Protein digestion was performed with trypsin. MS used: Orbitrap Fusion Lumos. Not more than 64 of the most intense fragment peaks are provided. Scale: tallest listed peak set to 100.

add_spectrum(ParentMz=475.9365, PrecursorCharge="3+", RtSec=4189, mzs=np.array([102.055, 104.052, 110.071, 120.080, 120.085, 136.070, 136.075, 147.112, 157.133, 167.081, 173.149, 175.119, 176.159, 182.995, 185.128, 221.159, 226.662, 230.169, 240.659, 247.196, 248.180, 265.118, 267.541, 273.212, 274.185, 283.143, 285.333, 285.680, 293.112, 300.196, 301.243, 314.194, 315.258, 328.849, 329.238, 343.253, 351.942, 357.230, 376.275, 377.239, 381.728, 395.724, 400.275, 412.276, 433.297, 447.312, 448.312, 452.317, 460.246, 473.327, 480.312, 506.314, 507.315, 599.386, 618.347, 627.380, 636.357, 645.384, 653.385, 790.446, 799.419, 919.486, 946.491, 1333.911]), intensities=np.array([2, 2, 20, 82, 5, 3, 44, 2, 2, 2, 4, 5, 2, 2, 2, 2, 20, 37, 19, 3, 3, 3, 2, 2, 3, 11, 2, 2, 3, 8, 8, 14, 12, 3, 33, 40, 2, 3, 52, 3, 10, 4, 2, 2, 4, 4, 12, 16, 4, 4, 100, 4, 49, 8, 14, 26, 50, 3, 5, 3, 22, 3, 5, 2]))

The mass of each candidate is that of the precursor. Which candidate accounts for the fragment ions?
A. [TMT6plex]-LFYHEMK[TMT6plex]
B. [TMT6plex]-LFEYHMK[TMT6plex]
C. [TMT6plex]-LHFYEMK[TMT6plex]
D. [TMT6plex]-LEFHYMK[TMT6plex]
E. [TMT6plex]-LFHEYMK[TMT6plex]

C: [TMT6plex]-LHFYEMK[TMT6plex].

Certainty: 0.99
Identified fragments: b2 (480.312) | imm F (120.080) | y1 (376.275) | y3 (636.357) | y2 (507.315) | imm Y (136.075) | b1 (343.253) | whole tag (230.169) | b3 (627.380) | y4 (799.419) | imm H (110.071) | b2++ (240.659) | a2 (452.317) | y3-H2O (618.347) | b3++ (314.194) | a1 (315.258) | a3 (599.386) | y5 (946.491) | b5++ (460.246) | b4++ (395.724) | int. YE (293.112) | b5 (919.486) | int. YE-CO (265.118) | b4 (790.446) | imm E (102.055) | imm M (104.052)